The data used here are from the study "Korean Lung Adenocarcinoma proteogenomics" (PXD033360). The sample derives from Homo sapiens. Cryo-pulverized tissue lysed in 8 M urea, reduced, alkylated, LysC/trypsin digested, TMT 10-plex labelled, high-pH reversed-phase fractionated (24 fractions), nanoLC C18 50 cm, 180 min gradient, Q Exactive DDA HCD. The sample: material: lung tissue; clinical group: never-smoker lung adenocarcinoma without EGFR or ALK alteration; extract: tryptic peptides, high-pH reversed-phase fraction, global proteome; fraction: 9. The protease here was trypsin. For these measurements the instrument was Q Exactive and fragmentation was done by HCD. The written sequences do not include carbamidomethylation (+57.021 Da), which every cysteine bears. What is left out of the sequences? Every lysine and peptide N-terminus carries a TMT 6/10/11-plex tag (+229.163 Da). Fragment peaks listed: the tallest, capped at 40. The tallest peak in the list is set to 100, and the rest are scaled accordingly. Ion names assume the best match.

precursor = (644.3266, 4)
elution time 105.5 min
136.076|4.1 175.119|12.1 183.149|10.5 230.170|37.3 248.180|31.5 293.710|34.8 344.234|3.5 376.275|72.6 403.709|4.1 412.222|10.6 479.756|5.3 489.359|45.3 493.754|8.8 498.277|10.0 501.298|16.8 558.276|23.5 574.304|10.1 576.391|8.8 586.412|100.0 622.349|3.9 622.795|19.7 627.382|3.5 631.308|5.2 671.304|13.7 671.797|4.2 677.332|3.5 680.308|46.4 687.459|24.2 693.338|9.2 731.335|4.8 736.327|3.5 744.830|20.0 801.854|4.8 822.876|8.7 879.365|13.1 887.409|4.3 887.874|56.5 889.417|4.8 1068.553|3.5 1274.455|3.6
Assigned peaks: {"imm(Y)": 136.076, "cleaved tag": 230.170, "y3²⁺": 293.710, "y4²⁺": 344.234, "y1": 376.275, "b5-NH3²⁺": 403.709, "b5²⁺": 412.222, "y2": 489.359, "b6²⁺": 493.754, "b2": 501.298, "b7²⁺": 558.276, "y3": 586.412, "b8²⁺": 622.795, "b9-H2O²⁺": 671.304, "b9-NH3²⁺": 671.797, "b9²⁺": 680.308, "y4": 687.459, "b10²⁺": 744.830, "b11²⁺": 801.854, "b13-NH3²⁺": 879.365, "b13²⁺": 887.874}
What it could be:
  RDHANYEEDENGDITPIK (confidence 99%)
Modifications: only the fixed ones
Molecular formula: C104[13C]8H174N28[15N]2O39
Error: +0.4 ppm
Share of listed intensity explained: 79%
Bonds covered: 13 of 17
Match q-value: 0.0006
Neutral mass: 2573.277 Da
Order not shown by the fragments: R1-D2, H3-N5, G12-D13